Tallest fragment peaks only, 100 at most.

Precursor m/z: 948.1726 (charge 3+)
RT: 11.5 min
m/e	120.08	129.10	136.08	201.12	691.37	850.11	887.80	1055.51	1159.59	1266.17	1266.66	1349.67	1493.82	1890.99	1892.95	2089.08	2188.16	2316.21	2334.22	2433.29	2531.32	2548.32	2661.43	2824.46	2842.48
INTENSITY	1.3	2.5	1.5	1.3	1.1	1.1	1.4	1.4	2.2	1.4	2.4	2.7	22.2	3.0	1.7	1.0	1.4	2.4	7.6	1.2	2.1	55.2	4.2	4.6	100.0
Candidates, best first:
1. [Acetyl]-SILRIHAREIFDSRGNPTVEVDLY: 60%
Neutral mass: 2841.496 Da
Peak annotations: 120.08 Imm-F; 136.08 Imm-Y; 201.12 internal-TV; 1349.67 y12; 1493.82 b12; 1890.99 b16-17; 2089.08 b18-17; 2188.16 b19-17; 2316.21 b20-18; 2334.22 b20; 2433.29 b21; 2548.32 b22; 2842.48 precursor

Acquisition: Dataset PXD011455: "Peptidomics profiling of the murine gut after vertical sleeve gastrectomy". The sample derives from Mus musculus. Sample details: extract: 80% acetonitrile supernatant, HLB solid phase extraction, reduced and alkylated peptides. Digestion: none; peptides measured without protease treatment. Data acquired on Q Exactive.